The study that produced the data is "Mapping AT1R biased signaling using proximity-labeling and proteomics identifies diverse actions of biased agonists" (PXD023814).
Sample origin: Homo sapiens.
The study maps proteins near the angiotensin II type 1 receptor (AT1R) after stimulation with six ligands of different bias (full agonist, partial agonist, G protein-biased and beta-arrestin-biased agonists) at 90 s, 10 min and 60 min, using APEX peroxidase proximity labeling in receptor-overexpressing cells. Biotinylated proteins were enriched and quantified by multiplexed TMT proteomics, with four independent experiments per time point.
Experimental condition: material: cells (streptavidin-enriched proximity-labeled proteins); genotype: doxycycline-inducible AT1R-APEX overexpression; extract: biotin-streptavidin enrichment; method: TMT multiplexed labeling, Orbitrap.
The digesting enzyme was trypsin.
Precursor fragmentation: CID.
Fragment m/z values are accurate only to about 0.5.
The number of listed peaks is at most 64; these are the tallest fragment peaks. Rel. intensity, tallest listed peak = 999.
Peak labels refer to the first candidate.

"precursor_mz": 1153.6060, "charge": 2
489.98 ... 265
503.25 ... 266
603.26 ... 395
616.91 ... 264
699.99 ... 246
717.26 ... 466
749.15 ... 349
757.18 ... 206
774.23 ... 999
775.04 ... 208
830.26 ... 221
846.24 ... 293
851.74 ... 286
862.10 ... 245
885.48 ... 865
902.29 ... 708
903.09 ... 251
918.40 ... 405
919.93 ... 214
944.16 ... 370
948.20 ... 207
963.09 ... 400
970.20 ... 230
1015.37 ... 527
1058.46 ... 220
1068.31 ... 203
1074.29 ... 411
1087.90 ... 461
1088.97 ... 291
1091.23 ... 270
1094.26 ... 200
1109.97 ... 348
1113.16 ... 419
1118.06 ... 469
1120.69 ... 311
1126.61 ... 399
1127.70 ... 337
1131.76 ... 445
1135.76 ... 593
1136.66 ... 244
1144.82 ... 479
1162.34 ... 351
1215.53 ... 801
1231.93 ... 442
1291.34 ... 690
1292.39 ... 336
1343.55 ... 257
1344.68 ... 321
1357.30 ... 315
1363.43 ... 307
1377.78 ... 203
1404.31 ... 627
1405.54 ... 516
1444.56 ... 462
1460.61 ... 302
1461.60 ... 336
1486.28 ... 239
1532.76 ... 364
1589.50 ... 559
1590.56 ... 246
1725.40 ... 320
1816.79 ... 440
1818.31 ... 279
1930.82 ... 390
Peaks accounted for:
y5: 774.23
y9: 1215.53
y6: 902.29
b11: 1291.34
b12: 1404.31
b14: 1589.50
y7: 1015.37
prec-H2O++: 1144.82
y4: 717.26
y11: 1444.56
b16: 1816.79
b8: 963.09
y3: 603.26
b17: 1930.82
b10: 1162.34
b6: 749.15
b11 isotope: 1292.39
b9: 1091.23
y2: 489.98
y10: 1343.55
b14 isotope: 1590.56
b7: 862.10
y5 isotope: 775.04
y5-NH3: 757.18
Suggested sequence: DVYEELLTQAEIQGNINK(+229.16), probability 99%
Modifications: a TMT 6/10/11-plex tag on K18 | Molecular formula: C98[13C]4H165N24[15N]O35 | Share of listed intensity explained: 44% | Cleavages seen: 12 of 17 | Protein match: Ras GTPase-activating-like protein IQGAP1 (IQGAP1, P46940) | Organism: Homo sapiens